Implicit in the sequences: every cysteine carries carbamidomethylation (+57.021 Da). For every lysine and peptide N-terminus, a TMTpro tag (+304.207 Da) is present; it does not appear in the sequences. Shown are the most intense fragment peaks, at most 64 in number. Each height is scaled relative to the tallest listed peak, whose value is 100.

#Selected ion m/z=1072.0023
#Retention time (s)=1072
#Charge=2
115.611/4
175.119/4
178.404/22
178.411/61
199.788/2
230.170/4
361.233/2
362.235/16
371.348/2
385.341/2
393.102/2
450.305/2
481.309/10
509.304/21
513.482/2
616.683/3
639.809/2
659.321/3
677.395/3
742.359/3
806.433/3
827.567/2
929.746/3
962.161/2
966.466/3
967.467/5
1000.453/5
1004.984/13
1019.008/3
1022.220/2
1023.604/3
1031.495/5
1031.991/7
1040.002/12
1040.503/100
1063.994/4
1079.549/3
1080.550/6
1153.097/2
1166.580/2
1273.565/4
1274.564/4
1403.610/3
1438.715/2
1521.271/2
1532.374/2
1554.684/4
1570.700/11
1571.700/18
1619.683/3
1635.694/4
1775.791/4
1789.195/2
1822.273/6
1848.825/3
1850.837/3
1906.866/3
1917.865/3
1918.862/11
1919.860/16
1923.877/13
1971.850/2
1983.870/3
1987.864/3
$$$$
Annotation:
mz,ion
175.119,y1 +R
659.321,y5
362.235,b1 +G
509.304,b2 +F
677.395,b4 +PA
806.433,b5 +E
966.466,b6 +C
1079.549,b7 +I
1166.580,b8 +S
742.359,y6-CH4SO
1000.453,y9-CH4SO
1273.565,y11-CH4SO
1570.700,y14-CH4SO
481.309,a2
1040.002,prec-CH4SO++
1274.564,y11-CH4SO iso1
1571.700,y14-CH4SO iso1
Potential peptides: {"GFPAECISGNM[+15.9949]NQNQR": "good, 90%"}
Mods: oxidation on M11
Chemical formula: C81[13C]7H140N26[15N]2O30S2
Explained intensity: 26%
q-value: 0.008
Species: Homo sapiens

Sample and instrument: Biological source: Homo sapiens. Sample conditions: strain: HCT116; material: cell lysate; extract: soluble fraction after 48-58 °C heat gradient; multiplexed treatments: water control, O-acetyl-ADP-ribose, ADP-ribose, nicotinamide, NAD, AMP (1 mM each). Enzyme used for proteolysis: trypsin. For these measurements the instrument was Orbitrap Fusion Lumos and fragmentation was done by HCD.